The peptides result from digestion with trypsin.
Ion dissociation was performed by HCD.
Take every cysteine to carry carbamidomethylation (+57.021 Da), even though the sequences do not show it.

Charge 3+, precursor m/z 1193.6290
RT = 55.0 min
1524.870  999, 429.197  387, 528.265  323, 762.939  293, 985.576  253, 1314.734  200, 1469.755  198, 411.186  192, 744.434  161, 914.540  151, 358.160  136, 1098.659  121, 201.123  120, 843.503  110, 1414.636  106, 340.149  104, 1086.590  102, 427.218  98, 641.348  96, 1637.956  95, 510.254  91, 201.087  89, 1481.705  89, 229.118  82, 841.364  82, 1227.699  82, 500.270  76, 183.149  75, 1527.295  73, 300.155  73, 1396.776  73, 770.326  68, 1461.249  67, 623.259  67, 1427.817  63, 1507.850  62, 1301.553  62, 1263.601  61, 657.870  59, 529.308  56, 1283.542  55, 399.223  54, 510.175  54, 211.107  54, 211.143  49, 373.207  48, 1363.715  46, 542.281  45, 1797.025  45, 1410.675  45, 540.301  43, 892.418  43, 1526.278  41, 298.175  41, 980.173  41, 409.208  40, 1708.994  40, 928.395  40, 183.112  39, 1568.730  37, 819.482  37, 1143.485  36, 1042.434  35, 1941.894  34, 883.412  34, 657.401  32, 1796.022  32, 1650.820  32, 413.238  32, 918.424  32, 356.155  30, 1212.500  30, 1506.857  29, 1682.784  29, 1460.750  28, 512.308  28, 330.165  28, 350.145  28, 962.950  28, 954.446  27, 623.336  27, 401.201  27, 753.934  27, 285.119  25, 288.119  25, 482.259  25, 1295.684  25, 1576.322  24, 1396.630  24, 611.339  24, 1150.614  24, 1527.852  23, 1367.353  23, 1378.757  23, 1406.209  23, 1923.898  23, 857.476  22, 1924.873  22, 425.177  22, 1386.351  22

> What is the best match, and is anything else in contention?
EVEAVIPDHCIFASNTSALPISEIAAVSKRPEK, 99%

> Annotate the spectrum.
y14 1524.870
b4 429.197
b5 528.265
y14++ 762.939
y9 985.576
y12 1314.734
y27++ 1469.755
b4-H2O 411.186
y6 744.434
y8 914.540
b3 358.160
y10 1098.659
a2 201.123
y7 843.503
b3-H2O 340.149
int. PISE 427.218
b6 641.348
y15 1637.956
b5-H2O 510.254
int. EA 201.087
b13 1481.705
b2 229.118
y11 1227.699
a5 500.270
int. IP-CO 183.149
int. VEA 300.155
int. PDHCIF 770.326
y27-NH3++ 1461.249
int. PDHCI 623.259
y13 1427.817
y14-NH3 1507.850
b11 1263.601
y12++ 657.870
y4 529.308
int. VEAV 399.223
int. PDHC 510.175
b2-H2O 211.107
int. IP 211.143
y3 373.207
y25++ 1363.715
y17 iso1 1797.025
b12 1410.675
int. PISEI 540.301
b16++ 892.418
int. PIS 298.175
y16 1708.994
b14 1568.730
y15++ 819.482
b18 1941.894
b16-H2O++ 883.412
y5 657.401
y17 1796.022
int. EAVI 413.238
y14-H2O 1506.857
b15 1682.784
y27-H2O++ 1460.750
a3 330.165
int. PDH 350.145
b6-H2O 623.336
a4 401.201
y14-H2O++ 753.934
int. PISEIA 611.339
b18-H2O 1923.898
b18-NH3 1924.873

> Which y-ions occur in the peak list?
y3, y4, y5, y6, y7, y8, y9, y10, y11, y12, y13, y14, y15, y16, y17, y25 and y27.

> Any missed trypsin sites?
1 missed: after K29.